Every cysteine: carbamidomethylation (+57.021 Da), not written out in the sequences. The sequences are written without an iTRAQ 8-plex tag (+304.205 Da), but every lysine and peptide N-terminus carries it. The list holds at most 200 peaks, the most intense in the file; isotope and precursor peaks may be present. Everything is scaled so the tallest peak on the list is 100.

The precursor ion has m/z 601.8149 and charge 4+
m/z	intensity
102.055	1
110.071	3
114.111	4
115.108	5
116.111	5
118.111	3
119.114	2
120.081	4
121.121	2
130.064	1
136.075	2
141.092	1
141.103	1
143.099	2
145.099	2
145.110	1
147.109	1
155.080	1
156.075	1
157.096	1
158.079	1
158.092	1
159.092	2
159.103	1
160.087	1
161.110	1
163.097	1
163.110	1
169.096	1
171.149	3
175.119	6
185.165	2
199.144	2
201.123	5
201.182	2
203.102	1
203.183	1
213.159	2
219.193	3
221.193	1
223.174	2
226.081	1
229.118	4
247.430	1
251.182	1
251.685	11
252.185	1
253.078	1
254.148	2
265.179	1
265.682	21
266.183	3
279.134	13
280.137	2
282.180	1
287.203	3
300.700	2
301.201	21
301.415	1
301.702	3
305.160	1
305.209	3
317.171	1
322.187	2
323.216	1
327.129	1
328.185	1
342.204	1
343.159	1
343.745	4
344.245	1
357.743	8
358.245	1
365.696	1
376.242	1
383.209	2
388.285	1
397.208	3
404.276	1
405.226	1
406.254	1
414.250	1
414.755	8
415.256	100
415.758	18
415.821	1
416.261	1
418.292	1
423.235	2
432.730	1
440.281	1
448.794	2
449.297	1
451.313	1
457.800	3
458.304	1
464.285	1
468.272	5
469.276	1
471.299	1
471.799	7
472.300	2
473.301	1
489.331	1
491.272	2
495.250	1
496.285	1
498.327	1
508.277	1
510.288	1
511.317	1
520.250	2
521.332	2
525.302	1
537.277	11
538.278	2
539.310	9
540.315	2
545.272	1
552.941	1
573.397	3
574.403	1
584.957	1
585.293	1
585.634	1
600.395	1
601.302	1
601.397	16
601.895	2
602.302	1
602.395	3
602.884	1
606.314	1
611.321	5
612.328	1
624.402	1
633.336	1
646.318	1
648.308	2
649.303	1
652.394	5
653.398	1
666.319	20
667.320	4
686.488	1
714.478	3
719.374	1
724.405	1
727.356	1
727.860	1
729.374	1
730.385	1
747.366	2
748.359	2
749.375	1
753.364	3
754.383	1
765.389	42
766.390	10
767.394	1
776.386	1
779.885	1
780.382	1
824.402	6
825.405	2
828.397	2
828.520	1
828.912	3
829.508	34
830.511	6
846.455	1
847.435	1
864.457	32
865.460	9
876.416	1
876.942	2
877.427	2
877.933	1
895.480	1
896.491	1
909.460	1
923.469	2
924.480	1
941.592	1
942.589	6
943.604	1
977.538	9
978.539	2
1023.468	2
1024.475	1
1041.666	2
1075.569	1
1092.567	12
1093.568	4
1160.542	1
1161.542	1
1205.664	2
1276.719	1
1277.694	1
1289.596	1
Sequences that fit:
* YALPPGVLEHFETATRDPS: 0.90
Modifications: only the fixed ones | Formula: C102[13C]7H166N27[15N]O33 | Theoretical neutral mass: 2403.2377 Da | Mass error: -3.0 ppm | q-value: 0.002 | Precursor neutral mass: 2403.230 Da | Cleavage: one end was not made by the enzyme
Annotation:
- 279.134: y5-18^2
- 1092.567: b17-18^2
- 539.310: b2
- 116.111: reporter ion
- 652.394: b3
- 468.272: b1
- 115.108: reporter ion
- 114.111: reporter ion
- 110.071: immonium H
- 305.209: tag ion
- 118.111: reporter ion
- 747.366: y7
- 520.250: y14^3
- 121.121: reporter ion
- 540.315: b2 13C
- 1023.468: y9
- 136.075: immonium Y
- 876.942: y16^2
- 828.397: y15^2
- 119.114: reporter ion
- 876.416: y8
- 653.398: b3 13C
- 624.402: a3
- 646.318: y6
- 1160.542: y10
- 469.276: b1 13C
- 511.317: a2
- 584.957: y16^3
- 585.293: y16^3 13C
- 440.281: a1
- 203.102: y2
- 779.885: y14^2
- 1024.475: y9 13C
- 780.382: y14^2 13C
- 1289.596: y11
- 1161.542: y10 13C
- 102.055: immonium E

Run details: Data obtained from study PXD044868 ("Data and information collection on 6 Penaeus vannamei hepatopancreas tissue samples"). Source species: Penaeus vannamei. Sample conditions: material: hepatopancreas; treatment: white spot syndrome virus infection; time: 12 h post infection. Digestion of the proteins employed trypsin. Measurements were performed with Q Exactive HF as the instrument.